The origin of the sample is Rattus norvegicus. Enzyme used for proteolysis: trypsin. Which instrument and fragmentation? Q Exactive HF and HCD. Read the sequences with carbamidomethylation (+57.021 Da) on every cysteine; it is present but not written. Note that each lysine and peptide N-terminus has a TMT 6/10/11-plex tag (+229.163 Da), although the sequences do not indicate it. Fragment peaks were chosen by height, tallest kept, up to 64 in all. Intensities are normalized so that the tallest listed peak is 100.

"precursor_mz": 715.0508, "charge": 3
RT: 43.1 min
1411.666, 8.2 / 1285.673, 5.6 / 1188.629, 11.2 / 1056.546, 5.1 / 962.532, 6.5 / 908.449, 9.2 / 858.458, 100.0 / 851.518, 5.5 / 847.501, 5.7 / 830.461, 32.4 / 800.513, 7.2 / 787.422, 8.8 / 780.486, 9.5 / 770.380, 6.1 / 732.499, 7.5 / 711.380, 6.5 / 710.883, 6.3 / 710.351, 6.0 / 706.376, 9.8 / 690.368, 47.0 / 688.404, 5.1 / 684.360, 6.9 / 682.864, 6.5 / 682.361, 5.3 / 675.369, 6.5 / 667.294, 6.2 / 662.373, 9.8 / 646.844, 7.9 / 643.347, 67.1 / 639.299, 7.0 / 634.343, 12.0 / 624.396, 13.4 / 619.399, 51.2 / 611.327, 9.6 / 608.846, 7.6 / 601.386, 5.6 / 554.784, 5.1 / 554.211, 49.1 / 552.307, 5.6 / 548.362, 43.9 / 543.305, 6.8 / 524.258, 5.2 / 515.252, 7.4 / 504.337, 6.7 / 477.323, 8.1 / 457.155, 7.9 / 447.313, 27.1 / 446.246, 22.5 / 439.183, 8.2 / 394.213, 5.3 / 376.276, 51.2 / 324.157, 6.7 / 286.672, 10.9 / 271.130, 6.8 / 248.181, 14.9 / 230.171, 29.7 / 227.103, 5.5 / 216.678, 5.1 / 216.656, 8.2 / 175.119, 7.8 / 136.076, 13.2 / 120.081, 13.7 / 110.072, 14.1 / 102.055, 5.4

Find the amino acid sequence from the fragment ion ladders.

With m/z 715.0508 and charge 3+, the precursor has a neutral mass of 2142.131 Da.

Reading the y ions from the C-terminus, with water plus a proton (19.018) as the start:
y1 376.276: +357.258 = K(+229.16)
y2 447.313: +71.037 = A
y3 548.362: +101.049 = T
y4 619.399: +71.037 = A
y6 847.501: +228.102 = maybe D + L/I, or E + V, or M + P, or N + N; order not shown
y7 962.532: +115.031 = D
y9 1188.629: +226.097 = maybe E + P; order not shown
y10 1285.673: +97.044 = P
From: last y ion; to: whole peptide (MH+); difference: 857.46 = a stretch that the mass alone does not identify

The b-ion series, read from the N-terminus, with a start of 1.007 (one proton):
b2 446.246: +445.239 = maybe D + T, or E + S, after taking off the terminal +229.16; order not shown
b3 543.305: +97.059 = P
b4 690.368: +147.063 = F
b5 787.422: +97.054 = P
b6 858.458: +71.036 = A
b? 1411.666: +553.208 = a stretch that the mass alone does not identify

Given the precursor mass, the b ion at 1411.666 and the y ion at 847.501 break bonds that are 115.02 apart: D
Given the precursor mass, the b ion at 1411.666 and the y ion at 619.399 break bonds that are 113.08 apart: L/I

Putting the steps together: {445.239}PFPAP{226.097}DDLATAK. This is not a full sequence. L stands for leucine or isoleucine, which have the same mass.

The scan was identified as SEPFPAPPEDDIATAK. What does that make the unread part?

[TMT6plex]-SE accounts for the 445.239 gap (calc. 445.238).
PE accounts for the 226.097 gap (calc. 226.095).
Its calculated mass is 2142.125 Da, and the precursor gives 2142.131.

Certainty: very strong, 99%
Peaks accounted for: 102.06 -> Imm-E, 120.08 -> Imm-F, 227.10 -> int EP, 230.17 -> tag ion, 324.16 -> int PPE, 376.28 -> y1, 439.18 -> int PPED, 446.25 -> b2, 447.31 -> y2, 457.16 -> int PEDD, 543.31 -> b3, 548.36 -> y3, 554.21 -> int PPEDD, 601.39 -> y4-18, 619.40 -> y4, 634.34 -> y10-18^2, 643.35 -> y10^2, 662.37 -> a4, 667.29 -> int PPEDDI, 690.37 -> b4, 787.42 -> b5, 830.46 -> a6, 847.50 -> y6, 858.46 -> b6, 962.53 -> y7, 1188.63 -> y9, 1285.67 -> y10, 1411.67 -> b11